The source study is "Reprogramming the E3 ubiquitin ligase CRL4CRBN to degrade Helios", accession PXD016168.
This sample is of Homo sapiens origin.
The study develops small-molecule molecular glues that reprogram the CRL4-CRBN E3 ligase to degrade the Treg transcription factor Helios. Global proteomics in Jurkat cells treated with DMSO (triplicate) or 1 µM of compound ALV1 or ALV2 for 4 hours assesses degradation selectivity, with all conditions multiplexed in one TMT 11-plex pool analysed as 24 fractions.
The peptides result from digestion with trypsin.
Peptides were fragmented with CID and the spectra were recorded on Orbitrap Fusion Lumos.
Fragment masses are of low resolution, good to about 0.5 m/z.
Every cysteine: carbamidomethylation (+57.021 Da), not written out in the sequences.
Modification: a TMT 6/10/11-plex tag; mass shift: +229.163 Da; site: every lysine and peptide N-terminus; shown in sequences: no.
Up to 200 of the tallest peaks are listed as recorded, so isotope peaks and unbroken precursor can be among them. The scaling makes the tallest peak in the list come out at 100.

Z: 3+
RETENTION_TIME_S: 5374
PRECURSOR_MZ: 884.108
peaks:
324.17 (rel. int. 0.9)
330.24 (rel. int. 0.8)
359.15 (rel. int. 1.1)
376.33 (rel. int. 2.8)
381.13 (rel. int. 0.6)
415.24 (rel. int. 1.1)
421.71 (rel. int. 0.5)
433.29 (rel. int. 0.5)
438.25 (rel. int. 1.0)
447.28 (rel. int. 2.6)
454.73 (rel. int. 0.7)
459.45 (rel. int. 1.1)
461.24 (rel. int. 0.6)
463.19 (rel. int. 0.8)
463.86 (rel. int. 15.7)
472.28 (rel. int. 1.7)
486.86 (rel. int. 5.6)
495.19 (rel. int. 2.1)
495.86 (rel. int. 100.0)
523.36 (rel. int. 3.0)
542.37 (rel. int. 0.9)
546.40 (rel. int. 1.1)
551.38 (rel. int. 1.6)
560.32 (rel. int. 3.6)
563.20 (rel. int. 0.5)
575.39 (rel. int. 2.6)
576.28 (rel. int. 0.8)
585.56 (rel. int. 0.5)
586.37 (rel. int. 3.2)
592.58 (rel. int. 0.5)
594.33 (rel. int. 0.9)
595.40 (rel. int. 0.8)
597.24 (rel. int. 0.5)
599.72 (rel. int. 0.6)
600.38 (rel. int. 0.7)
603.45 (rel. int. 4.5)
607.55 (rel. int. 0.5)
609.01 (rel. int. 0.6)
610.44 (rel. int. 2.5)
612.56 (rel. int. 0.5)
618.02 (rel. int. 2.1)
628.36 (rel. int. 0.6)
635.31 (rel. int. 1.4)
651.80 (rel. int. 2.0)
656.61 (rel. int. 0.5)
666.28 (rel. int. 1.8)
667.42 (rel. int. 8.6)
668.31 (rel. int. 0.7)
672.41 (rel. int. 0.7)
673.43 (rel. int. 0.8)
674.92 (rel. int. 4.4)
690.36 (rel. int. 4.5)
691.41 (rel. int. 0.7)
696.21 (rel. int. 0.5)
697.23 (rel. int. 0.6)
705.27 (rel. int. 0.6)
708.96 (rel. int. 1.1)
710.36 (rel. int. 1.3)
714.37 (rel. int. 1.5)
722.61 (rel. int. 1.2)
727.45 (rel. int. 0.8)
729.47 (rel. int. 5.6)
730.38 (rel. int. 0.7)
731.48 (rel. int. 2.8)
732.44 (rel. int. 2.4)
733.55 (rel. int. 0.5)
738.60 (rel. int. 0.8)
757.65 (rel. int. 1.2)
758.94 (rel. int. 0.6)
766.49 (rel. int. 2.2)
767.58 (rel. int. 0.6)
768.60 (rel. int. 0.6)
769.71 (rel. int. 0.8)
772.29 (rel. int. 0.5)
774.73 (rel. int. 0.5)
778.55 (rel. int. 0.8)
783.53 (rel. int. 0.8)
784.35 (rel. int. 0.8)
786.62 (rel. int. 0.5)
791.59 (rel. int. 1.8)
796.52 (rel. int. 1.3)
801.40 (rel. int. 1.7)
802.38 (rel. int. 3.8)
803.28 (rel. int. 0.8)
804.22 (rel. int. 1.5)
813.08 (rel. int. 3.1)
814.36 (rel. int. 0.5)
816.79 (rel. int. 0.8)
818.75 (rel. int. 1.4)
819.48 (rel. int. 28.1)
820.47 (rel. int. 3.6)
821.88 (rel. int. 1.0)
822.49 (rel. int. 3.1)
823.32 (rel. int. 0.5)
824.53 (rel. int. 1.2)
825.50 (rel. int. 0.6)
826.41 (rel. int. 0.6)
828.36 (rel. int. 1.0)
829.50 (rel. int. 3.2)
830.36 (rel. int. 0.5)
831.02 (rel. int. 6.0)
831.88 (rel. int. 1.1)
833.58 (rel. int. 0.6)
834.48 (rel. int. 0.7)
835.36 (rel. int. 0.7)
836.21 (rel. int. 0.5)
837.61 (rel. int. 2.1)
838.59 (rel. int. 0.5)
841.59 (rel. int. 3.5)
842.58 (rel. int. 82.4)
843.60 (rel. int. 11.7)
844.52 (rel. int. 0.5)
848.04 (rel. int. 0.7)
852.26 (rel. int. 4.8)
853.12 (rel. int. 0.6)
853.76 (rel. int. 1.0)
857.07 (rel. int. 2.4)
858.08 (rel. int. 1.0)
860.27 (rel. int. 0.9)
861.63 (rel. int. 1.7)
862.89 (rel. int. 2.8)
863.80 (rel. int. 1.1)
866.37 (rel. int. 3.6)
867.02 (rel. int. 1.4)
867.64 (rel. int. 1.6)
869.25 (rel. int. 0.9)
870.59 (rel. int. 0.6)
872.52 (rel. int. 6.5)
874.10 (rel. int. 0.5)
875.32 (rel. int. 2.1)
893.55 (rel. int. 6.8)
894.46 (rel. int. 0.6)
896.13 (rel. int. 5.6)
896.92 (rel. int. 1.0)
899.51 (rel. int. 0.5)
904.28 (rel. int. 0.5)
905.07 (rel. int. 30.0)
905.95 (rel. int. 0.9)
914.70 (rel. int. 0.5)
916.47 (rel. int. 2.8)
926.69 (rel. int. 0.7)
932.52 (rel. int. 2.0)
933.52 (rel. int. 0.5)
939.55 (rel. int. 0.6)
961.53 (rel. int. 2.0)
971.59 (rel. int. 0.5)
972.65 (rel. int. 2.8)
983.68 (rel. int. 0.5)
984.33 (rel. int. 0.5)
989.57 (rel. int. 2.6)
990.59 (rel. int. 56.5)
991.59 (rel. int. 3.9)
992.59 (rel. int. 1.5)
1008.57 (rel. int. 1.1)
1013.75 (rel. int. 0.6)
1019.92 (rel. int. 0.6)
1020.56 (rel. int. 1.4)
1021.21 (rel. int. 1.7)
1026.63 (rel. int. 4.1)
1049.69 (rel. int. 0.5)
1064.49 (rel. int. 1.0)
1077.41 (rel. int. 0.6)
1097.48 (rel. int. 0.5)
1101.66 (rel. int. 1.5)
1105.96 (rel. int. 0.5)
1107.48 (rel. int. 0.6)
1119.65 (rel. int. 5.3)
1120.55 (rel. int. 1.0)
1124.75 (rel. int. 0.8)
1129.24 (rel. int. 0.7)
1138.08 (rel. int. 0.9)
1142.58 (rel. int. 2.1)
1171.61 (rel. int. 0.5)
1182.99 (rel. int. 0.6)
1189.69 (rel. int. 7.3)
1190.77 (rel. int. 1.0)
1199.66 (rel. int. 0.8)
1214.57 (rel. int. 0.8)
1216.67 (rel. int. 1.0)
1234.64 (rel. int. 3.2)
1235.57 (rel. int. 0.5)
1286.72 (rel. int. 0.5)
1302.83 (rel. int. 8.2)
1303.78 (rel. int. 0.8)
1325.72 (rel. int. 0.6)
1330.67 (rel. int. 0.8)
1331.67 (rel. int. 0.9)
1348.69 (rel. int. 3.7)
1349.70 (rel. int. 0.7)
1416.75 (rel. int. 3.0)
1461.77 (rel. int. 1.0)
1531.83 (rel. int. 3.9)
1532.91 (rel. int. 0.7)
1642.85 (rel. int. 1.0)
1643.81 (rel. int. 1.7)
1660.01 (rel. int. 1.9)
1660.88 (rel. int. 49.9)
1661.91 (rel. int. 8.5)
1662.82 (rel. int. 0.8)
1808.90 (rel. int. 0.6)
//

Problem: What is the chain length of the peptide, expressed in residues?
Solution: Residue count: 19.

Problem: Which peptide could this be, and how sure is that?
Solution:
#1 NQQEIPSYLNDEPPEGSM[+15.9949]K - very strong, 99%

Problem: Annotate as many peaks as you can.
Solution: 376.33: y1 | 523.36: y2 | 610.44: y3 | 667.42: y4 | 893.55: y6 | 447.28: y6^2+ | 990.59: y7 | 495.86: y7^2+ | 1119.65: y8 | 560.32: y8^2+ | 1234.64: y9 | 618.02: y9^2+ | 1348.69: y10 | 674.92: y10^2+ | 731.48: y11^2+ | 813.08: y12^2+ | 905.07: y14^2+ | 961.53: y15^2+ | 729.47: b4 | 842.58: b5 | 1026.63: b7 | 1189.69: b8 | 1302.83: b9 | 1416.75: b10 | 1531.83: b11 | 766.49: b11^2+ | 1660.88: b12 | 831.02: b12^2+ | 972.65: y7-H2O | 896.13: y14-H2O^2+ | 668.31: y4 13C | 730.38: b4 13C | 843.60: b5 13C | 894.46: y6 13C | 991.59: y7 13C | 1120.55: y8 13C | 1190.77: b8 13C | 1235.57: y9 13C | 1303.78: b9 13C | 1349.70: y10 13C | 1532.91: b11 13C | 1661.91: b12 13C